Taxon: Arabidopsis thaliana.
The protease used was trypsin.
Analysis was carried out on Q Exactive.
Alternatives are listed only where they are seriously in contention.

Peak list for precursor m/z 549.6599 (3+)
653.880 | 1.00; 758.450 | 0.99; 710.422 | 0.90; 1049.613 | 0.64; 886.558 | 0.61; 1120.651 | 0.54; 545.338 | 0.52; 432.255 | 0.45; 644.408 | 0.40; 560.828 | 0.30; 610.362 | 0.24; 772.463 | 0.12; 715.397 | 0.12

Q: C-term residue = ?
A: It is arginine (R).

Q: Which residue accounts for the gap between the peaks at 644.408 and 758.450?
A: They sit 114.042 apart, and that matches asparagine (N) (residue mass 114.043).

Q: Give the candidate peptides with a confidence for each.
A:
1) NLLSVAYKNVIGSLR (high, 99%)

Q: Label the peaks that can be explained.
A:
432.255,y4+
545.338,y5+
644.408,y6+
758.450,y7+
886.558,y8+
1049.613,y9+
1120.651,y10+
560.828,y10++
610.362,y11++
653.880,y12++
710.422,y13++